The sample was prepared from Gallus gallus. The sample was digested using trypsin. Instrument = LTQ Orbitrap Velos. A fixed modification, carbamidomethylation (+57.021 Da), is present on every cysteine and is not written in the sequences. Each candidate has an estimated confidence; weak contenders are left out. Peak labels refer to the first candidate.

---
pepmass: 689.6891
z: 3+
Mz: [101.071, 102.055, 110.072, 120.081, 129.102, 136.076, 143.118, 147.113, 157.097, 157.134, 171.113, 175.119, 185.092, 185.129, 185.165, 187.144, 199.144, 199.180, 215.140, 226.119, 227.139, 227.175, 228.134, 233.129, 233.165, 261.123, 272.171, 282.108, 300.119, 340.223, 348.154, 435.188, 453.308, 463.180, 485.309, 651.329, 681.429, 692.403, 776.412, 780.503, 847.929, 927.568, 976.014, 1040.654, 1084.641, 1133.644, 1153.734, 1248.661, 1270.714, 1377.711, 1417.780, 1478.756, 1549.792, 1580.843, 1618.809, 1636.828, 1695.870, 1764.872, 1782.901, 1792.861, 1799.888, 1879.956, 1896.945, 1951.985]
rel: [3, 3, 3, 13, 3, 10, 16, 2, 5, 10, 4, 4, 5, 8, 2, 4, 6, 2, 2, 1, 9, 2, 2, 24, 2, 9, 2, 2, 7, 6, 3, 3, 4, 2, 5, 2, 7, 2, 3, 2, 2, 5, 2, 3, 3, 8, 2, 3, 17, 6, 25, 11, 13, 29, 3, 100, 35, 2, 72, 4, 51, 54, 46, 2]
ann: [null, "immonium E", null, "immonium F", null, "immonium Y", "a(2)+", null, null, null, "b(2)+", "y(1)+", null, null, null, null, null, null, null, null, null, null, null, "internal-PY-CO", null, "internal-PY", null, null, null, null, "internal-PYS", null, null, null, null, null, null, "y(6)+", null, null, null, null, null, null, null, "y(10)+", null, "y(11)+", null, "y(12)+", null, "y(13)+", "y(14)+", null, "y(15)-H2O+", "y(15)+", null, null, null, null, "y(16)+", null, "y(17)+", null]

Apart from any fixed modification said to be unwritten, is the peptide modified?
Negative.

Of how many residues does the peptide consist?
Residue count: 19.

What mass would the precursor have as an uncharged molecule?
With 1.00728 as the proton mass, (m/z − 1.00728) × 3 = 2066.045 Da.

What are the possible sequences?
* GIPYSATEDAVRDFLSGIR: firm, 99%

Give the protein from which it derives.
RNA binding motif protein 12B (RBM12B, Q5ZHZ9), residues 180 to 198.

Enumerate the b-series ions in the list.
b2.